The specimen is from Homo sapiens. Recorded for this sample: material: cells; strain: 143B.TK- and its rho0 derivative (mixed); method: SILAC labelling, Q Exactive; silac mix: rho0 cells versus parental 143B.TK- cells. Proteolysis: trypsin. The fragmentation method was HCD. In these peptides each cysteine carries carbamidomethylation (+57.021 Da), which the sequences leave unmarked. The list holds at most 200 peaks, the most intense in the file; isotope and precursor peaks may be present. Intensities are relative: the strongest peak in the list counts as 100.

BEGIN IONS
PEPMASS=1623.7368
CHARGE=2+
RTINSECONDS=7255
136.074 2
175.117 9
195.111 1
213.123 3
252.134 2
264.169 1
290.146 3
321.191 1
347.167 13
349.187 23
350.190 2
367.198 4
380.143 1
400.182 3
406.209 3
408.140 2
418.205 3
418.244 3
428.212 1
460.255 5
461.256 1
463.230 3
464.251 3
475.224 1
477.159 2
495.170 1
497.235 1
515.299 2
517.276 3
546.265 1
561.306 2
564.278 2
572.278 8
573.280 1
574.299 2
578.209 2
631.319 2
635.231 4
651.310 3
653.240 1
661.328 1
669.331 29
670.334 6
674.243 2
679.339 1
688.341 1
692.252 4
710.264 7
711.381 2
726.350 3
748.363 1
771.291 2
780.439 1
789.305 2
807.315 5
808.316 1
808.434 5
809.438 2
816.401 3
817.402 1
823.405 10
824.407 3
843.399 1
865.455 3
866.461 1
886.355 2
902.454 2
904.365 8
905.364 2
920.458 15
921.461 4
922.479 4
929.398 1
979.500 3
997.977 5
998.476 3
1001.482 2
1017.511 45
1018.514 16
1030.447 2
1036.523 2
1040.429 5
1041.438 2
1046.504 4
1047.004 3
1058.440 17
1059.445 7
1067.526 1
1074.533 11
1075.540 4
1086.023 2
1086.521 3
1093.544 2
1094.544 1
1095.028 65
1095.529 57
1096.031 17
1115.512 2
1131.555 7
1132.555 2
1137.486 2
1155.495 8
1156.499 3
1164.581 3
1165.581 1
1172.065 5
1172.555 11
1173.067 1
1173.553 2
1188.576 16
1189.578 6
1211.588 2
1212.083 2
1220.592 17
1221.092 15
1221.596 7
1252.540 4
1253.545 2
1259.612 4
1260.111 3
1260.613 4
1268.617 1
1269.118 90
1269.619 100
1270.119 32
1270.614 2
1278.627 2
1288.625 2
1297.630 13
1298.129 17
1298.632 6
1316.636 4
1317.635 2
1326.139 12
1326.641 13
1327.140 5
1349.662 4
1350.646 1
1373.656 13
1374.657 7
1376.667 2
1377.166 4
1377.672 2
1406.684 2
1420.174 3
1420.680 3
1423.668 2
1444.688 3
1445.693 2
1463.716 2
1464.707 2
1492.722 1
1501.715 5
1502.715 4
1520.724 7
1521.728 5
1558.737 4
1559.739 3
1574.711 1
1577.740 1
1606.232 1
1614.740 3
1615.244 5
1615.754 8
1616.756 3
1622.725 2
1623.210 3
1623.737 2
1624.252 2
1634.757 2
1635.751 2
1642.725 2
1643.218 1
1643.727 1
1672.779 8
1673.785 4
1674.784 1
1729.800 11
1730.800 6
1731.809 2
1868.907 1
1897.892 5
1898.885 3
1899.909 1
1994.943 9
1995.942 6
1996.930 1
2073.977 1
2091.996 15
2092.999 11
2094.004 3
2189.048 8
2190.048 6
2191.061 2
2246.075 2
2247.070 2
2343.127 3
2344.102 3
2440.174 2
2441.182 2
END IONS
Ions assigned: 175.117: y(1) +R | 290.146: y(2) +D | 347.167: y(3) +G | 418.205: y(4) +A | 475.224: y(5) +G | 572.278: y(6) +P | 669.331: y(7) +P | 726.350: y(8) +G | 823.405: y(9) +P | 920.458: y(10) +P | 1017.511: y(11) +P | 1074.533: y(12) +G | 1131.555: y(13) +G | 1188.576: y(14) +G | 1259.612: y(15) +A | 1316.636: y(16) +G | 1373.656: y(17) +G | 1444.688: y(18) +A | 1501.715: y(19) +G | 1558.737: y(20) +G | 1672.779: y(22) +GG | 1729.800: y(23) +G | 1897.892: y(25) +PA | 1994.943: y(26) +P | 997.977: y(26)++ | 2091.996: y(27) +P | 1046.504: y(27)++ | 2189.048: y(28) +P | 1095.028: y(28)++ | 2246.075: y(29) +G | 2343.127: y(30) +P | 1172.065: y(30)++ | 2440.174: y(31) +P | 1220.592: y(31)++ | 1269.118: y(32)++ +P | 1297.630: y(33)++ +G | 1326.139: y(34)++ +G | 1376.667: y(35)++ +T | 1420.174: y(36)++ +S | 408.140: b(3) +[Acetyl]-SDY | 495.170: b(4) +S | 653.240: b(6) +TG | 710.264: b(7) +G | 807.315: b(8) +P | 904.365: b(9) +P | 1058.440: b(11) +PG | 1155.495: b(12) +P | 1252.540: b(13) +P | 1574.711: b(17) | 902.454: y(10)-H2O | 2073.977: y(27)-H2O | 1086.023: y(28)-H2O++ | 1211.588: y(31)-H2O++ | 1288.625: y(33)-H2O++ | 477.159: b(4)-H2O | 578.209: b(5)-H2O | 635.231: b(6)-H2O | 692.252: b(7)-H2O | 789.305: b(8)-H2O | 886.355: b(9)-H2O | 1040.429: b(11)-H2O | 1137.486: b(12)-H2O | 380.143: a(3) | 1030.447: a(11) | 1614.740: p-H2O++ | 1623.737: p++ | 195.111: internal-PP | 252.134: internal-GPP | 349.187: internal-GPPP | 406.209: internal-PGPPG | 460.255: internal-PPPPA | 517.276: internal-PPPPAG | 136.074: imm Y | 350.190: internal-GPPP isotope | 461.256: internal-PPPPA isotope | 573.280: y(6) isotope | 670.334: y(7) isotope | 808.316: b(8) isotope | 824.407: y(9) isotope | 905.364: b(9) isotope | 921.461: y(10) isotope | 998.476: y(26)++ isotope | 1018.514: y(11) isotope | 1041.438: b(11)-H2O isotope | 1047.004: y(27)++ isotope | 1059.445: b(11) isotope | 1075.540: y(12) isotope | 1086.521: y(28)-H2O++ isotope | 1095.529: y(28)++ isotope | 1096.031: y(28)++ 2nd isotope | 1132.555: y(13) isotope | 1156.499: b(12) isotope | 1189.578: y(14) isotope | 1212.083: y(31)-H2O++ isotope | 1221.092: y(31)++ isotope | 1221.596: y(31)++ 2nd isotope | 1253.545: b(13) isotope | 1260.613: y(15) isotope | 1269.619: y(32)++ isotope | 1270.119: y(32)++ 2nd isotope | 1270.614: y(32)++ 3rd isotope | 1298.129: y(33)++ isotope | 1298.632: y(33)++ 2nd isotope | 1317.635: y(16) isotope | 1326.641: y(34)++ isotope | 1327.140: y(34)++ 2nd isotope | 1374.657: y(17) isotope | 1377.166: y(35)++ isotope | 1377.672: y(35)++ 2nd isotope | 1420.680: y(36)++ isotope | 1445.693: y(18) isotope | 1502.715: y(19) isotope | 1559.739: y(20) isotope | 1615.244: p-H2O++ isotope | 1615.754: p-H2O++ 2nd isotope | 1624.252: p++ isotope | 1673.785: y(22) isotope | 1674.784: y(22) 2nd isotope | 1730.800: y(23) isotope | 1731.809: y(23) 2nd isotope | 1898.885: y(25) isotope | 1995.942: y(26) isotope | 1996.930: y(26) 2nd isotope | 2092.999: y(27) isotope | 2094.004: y(27) 2nd isotope | 2190.048: y(28) isotope | 2191.061: y(28) 2nd isotope | 2247.070: y(29) isotope | 2441.182: y(31) isotope
Peptide matches:
1) [Acetyl]-SDYSTGGPPPGPPPPAGGGGGAGGAGGGPPPGPPGAGDR	90%
PTMs: acetylation on the N-terminus; Error: -5.3 ppm; Intensity explained: 87%; Backbone bonds with an ion: 34 of 38; Source protein: Far upstream element-binding protein 2 (KHSRP, Q92945); Organism: Homo sapiens; Residues the ladder does not order: S1-Y3, P15-A16